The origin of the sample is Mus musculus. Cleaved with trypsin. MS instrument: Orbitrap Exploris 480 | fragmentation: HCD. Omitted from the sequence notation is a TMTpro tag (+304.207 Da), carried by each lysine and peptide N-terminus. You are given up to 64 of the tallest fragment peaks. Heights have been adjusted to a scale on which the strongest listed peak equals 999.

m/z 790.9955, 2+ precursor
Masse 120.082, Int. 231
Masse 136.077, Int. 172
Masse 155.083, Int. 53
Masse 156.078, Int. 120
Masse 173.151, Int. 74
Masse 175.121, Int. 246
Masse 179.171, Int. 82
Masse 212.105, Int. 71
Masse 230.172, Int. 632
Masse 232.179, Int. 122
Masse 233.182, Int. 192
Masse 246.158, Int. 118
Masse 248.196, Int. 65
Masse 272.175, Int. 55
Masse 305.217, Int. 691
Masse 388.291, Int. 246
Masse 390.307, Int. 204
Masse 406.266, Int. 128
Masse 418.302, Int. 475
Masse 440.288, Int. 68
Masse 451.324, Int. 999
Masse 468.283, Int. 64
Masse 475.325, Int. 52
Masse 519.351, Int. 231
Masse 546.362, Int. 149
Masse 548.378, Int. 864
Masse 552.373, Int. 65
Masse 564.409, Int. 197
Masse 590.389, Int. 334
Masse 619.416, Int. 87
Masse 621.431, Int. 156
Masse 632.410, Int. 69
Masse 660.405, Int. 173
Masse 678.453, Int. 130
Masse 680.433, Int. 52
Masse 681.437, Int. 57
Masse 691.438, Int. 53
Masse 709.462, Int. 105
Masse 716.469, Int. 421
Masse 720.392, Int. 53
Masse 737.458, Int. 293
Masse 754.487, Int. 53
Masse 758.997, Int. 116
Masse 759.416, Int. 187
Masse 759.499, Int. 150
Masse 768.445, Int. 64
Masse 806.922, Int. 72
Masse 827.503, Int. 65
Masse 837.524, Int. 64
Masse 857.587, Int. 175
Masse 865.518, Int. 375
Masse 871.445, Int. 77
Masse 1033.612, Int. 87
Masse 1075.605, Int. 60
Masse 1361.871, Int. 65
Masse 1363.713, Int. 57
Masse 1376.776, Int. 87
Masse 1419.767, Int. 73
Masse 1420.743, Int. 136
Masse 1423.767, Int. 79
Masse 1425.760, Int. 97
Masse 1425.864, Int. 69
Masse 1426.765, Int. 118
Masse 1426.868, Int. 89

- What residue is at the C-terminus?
  Lysine [K].

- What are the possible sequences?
  LTAFQPAPK (prob. 99%)

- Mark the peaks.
  120.082 [immonium F] | 305.217 [whole tag] | 390.307 [a1] | 418.302 [b1] | 451.324 [y1] | 519.351 [b2] | 548.378 [y2] | 590.389 [b3] | 619.416 [y3] | 709.462 [a4] | 716.469 [y4] | 737.458 [b4] | 827.503 [y5-17] | 837.524 [a5] | 865.518 [b5] | 1033.612 [b7]